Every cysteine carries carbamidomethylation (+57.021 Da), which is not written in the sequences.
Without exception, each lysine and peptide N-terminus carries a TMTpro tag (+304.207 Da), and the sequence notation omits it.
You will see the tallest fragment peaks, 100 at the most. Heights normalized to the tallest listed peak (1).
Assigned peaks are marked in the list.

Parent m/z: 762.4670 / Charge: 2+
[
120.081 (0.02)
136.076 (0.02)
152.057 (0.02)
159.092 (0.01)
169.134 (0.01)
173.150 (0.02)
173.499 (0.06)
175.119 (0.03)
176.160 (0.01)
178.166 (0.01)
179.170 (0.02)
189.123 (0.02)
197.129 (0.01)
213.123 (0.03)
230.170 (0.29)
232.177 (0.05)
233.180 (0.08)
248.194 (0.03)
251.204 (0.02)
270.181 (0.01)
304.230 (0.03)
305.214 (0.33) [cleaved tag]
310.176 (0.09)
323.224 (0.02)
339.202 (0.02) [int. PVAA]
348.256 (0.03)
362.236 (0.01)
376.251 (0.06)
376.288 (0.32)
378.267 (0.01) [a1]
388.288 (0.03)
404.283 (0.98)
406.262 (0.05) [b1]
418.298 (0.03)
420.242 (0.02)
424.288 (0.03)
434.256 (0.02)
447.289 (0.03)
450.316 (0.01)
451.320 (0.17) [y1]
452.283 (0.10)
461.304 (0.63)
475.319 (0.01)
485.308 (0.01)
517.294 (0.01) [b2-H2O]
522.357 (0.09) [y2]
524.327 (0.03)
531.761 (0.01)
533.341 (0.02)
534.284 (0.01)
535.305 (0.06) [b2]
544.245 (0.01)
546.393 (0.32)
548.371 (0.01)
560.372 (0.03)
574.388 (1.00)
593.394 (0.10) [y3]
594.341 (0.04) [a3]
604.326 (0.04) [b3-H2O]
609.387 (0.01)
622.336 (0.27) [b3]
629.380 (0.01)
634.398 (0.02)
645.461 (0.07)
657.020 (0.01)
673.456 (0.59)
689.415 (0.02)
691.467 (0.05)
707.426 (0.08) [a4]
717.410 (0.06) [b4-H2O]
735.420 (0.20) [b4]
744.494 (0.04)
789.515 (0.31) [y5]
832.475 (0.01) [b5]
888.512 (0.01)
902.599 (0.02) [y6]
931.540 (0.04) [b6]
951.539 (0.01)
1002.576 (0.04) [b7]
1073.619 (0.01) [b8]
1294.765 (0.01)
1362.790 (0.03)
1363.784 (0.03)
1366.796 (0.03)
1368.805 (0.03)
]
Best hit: TESIPVAAK
Assignment confidence: 99%
Could also be: none found
Mods: only the fixed ones
Monoisotopic mass: 1522.9216 Da
Explained intensity: 26%
Bond coverage: 8 of 8
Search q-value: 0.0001
Source protein: Mitochondrial peptide methionine sulfoxide reductase (Msra, Q923M1)
Protein positions: 39-47
Taxon: Rattus norvegicus
Order not fixed by the main ion series: none

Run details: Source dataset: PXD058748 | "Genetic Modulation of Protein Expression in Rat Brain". In terms of species, the sample is from Rattus norvegicus. Conditions of this sample: material: whole brain. Digested with trypsin. Instrument and fragmentation method: Orbitrap Fusion, HCD.